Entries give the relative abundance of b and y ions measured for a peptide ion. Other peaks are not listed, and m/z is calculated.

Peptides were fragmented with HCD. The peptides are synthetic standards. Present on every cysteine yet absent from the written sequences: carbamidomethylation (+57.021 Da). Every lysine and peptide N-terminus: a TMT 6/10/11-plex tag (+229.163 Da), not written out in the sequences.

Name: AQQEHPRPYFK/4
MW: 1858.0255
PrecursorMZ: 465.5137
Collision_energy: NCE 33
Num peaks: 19
301.207 14 b1
359.531 2 b7 3+
376.276 19 y1
391.896 4 y7 3+
392.234 5 y4 2+
412.217 7 b5 2+
429.266 24 b2
470.284 5 y5 2+
518.811 100 y6 2+
523.344 13 y2
538.794 2 b7 2+
557.324 19 b3
587.340 23 y7 2+
651.861 8 y8 2+
668.852 2 b9 2+
686.367 24 b4
715.891 2 y9 2+
783.460 16 y4
823.426 1 b5

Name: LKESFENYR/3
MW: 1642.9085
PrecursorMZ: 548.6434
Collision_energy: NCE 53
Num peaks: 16
175.119 100 y1
338.182 28 y2
343.254 34 b1
350.760 15 b2 2+
415.281 36 b3 2+
452.225 21 y3
458.797 26 b4 2+
532.331 3 b5 2+
581.268 4 y4
596.853 2 b6 2+
700.512 1 b2
728.336 4 y5
815.368 10 y6
829.555 2 b3
916.587 1 b4
944.411 3 y7

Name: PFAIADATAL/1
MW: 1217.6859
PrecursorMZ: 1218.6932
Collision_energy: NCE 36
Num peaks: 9
327.223 3 b1
474.291 55 b2
545.328 100 b3
658.413 44 b4
729.450 18 b5
844.477 60 b6
915.514 15 b7
1016.561 6 b8
1087.599 2 b9

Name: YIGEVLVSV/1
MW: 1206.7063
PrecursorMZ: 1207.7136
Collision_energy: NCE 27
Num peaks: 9
393.234 13 b1
506.318 21 b2
563.339 6 b3
692.382 33 b4
791.450 58 b5
815.487 2 y8
904.534 81 b6
1003.603 100 b7
1090.635 29 b8

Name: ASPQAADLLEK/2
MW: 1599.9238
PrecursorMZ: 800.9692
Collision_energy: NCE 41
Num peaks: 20
301.207 100 b1
376.276 73 y1
388.239 93 b2
485.292 3 b3
505.318 45 y2
613.351 40 b4
618.402 32 y3
684.388 23 b5
731.486 39 y4
755.425 12 b6
846.513 16 y5
870.452 69 b7
917.551 14 y6
983.536 17 b8
988.588 13 y7
1096.620 6 b9
1116.646 2 y8
1213.699 11 y9
1225.663 4 b10
1300.731 4 y10

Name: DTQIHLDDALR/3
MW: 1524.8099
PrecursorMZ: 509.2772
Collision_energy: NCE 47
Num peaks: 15
175.119 72 y1
288.203 6 y2
345.197 47 b1
359.240 60 y3
412.727 5 b5 2+
420.222 3 y7 2+
446.245 57 b2
474.267 32 y4
526.782 2 b7 2+
574.303 100 b3
584.296 2 b8 2+
589.294 18 y5
687.387 18 b4
702.378 18 y6
839.437 5 y7

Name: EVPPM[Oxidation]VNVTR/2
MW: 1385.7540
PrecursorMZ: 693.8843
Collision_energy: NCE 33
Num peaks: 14
175.119 29 y1
276.167 3 y2
359.213 83 b1
416.721 3 y7 2+
458.281 100 b2
465.247 9 y8 2+
489.278 5 y4
555.334 8 b3
588.346 4 y5
799.422 8 b5
832.435 5 y7
898.491 3 b6
929.487 38 y8
1028.556 10 y9